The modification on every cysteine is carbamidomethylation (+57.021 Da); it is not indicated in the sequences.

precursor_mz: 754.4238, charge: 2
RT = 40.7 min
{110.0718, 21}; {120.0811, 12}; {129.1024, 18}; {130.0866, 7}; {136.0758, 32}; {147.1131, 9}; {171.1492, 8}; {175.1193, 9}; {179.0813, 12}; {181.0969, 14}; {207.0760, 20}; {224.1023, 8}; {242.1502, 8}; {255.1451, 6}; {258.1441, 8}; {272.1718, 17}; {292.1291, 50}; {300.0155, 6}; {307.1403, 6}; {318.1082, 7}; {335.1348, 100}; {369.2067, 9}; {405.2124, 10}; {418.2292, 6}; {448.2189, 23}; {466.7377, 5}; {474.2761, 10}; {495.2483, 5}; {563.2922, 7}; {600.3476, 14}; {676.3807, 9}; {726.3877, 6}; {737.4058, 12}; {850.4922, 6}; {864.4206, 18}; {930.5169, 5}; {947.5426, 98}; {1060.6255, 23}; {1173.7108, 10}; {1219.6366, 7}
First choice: (+43.01)-YQILPLHSQIPR
Assignment confidence: very strong
Chemical formula: C69H110N20O18
Mass error: +1.6 ppm
Explained intensity: 71%
Protein's organism: Homo sapiens
Observed mass: 1506.833 Da
Peak identities:
- 110.0718: imm H
- 136.0758: imm Y
- 175.1193: y1+
- 179.0813: a1+
- 207.0760: b1+
- 242.1502: internal QI
- 255.1451: y2-NH3+
- 272.1718: y2+
- 307.1403: a2+
- 318.1082: b2-NH3+
- 335.1348: b2+
- 369.2067: y6++
- 448.2189: b3+
- 474.2761: y8++
- 563.2922: internal PLHSQ
- 600.3476: y5+
- 676.3807: internal PLHSQI
- 737.4058: y6+
- 850.4922: y7+
- 930.5169: y8-NH3+
- 947.5426: y8+
- 1060.6255: y9+
- 1173.7108: y10+
- 1219.6366: b10-NH3+

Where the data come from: Species sampled: Homo sapiens. Conditions of this sample: material: lung tissue; clinical group: lung squamous cell carcinoma tumor; method: label-free LC-MS/MS, Q Exactive, basic reversed-phase fractionation; fraction: bRPLC fraction 08. Protease used: trypsin. The data were collected using HCD fragmentation.